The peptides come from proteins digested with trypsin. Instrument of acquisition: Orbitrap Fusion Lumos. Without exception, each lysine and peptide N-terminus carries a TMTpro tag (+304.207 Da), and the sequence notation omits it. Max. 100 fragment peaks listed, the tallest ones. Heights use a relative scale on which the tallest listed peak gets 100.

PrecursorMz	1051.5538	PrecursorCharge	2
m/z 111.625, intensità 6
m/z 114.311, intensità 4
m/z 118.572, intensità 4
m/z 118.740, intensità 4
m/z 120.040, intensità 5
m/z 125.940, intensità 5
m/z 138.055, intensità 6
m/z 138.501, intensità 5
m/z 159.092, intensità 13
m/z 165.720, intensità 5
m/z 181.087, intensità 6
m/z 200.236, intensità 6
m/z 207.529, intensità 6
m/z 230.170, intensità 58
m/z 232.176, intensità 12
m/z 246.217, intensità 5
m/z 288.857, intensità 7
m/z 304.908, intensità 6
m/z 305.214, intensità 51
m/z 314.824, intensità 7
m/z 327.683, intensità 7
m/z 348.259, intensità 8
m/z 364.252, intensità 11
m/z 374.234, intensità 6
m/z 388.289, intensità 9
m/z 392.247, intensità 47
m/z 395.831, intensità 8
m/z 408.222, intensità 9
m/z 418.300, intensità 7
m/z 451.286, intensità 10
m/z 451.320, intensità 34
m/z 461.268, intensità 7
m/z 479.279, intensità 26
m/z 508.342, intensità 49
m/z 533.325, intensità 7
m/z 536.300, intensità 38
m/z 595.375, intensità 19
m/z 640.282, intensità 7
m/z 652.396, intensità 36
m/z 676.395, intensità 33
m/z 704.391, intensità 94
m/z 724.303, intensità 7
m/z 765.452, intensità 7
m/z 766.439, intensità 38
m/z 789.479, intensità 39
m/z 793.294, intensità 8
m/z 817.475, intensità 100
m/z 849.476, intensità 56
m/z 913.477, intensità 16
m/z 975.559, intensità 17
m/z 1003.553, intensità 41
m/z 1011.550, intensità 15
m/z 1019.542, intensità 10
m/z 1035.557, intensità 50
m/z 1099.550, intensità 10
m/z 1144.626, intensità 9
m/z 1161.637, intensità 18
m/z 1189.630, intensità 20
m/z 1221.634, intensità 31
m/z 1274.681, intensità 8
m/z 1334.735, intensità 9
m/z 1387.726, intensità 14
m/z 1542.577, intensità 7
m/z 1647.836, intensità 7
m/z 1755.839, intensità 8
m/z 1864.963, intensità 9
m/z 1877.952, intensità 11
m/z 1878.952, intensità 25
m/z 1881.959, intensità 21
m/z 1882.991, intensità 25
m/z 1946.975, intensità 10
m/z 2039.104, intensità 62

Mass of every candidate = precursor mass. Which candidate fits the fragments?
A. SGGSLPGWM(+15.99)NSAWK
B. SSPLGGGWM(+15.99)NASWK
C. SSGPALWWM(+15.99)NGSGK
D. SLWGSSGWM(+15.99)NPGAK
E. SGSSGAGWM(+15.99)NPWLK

SSGPALWWM(+15.99)NGSGK, option C. Matched b and y ions: 2 for A, 3 for B, 14 for C, 2 for D and 3 for E.

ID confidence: 0.99
Annotation:
ion	m/z
imm. W	159.092
whole tag	305.214
a1	364.252
b1	392.247
a2	451.286
y1	451.320
b2-H2O	461.268
b2	479.279
y2	508.342
b3	536.300
y3	595.375
y4	652.396
a5	676.395
b5	704.391
y5	766.439
a6	789.479
b6	817.475
y6-CH4SO	849.476
y6	913.477
a7	975.559
b7	1003.553
y7-CH4SO	1035.557
y7	1099.550
a8	1161.637
b8	1189.630
y8-CH4SO	1221.634